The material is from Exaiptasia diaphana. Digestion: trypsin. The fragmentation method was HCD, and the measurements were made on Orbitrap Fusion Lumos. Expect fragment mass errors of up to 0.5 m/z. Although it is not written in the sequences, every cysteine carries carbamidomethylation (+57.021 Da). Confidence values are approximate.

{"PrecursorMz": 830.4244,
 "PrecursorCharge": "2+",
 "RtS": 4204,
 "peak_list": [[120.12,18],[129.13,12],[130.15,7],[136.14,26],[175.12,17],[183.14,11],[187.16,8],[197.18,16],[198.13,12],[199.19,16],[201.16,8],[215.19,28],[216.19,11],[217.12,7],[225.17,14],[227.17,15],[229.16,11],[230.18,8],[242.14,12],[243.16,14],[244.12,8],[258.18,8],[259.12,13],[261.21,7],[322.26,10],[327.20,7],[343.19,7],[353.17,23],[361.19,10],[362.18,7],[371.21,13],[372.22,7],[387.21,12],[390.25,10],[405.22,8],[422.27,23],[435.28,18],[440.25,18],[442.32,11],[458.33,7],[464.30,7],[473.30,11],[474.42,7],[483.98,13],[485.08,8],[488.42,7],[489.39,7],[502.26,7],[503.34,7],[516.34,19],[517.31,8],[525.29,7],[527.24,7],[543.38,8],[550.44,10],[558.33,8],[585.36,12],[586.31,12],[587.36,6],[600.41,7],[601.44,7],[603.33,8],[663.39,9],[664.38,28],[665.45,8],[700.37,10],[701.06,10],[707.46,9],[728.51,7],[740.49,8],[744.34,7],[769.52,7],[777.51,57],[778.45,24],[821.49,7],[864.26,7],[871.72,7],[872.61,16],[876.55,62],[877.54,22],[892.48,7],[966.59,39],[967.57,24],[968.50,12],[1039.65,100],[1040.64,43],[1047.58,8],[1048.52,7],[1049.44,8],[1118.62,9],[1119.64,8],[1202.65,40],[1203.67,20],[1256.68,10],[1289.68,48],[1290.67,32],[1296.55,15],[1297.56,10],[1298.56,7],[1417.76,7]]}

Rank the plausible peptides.
ELQSYYVLNDLFR
ID confidence: high, 99%

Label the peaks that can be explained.
y8 (1039.65), y7 (876.55), y6 (777.51), y10 (1289.68), y8 isotope (1040.64), y9 (1202.65), y10 isotope (1290.67), a2 (215.19), y5 (664.38), Y immonium (136.14), y6 isotope (778.45), b3-H2O (353.17), y7 isotope (877.54), y9 isotope (1203.67), y3 (435.28), F immonium (120.12), b4-H2O (440.25), y1 (175.12), b2-H2O (225.17), b2 (243.16), b3 (371.21), y4 (550.44), y2 (322.26), y5 isotope (665.45), b5-H2O (603.33), a3 (343.19), precursor-H2O 2+ (821.49), y11 (1417.76), b4 (458.33)

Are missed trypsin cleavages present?
Count: 0.

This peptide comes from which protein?
Nuclear transport factor 2 (A0A913X0W8), residues 109 to 121.

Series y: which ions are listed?
y1, y2, y3, y4, y5, y6, y7, y8, y9, y10 and y11.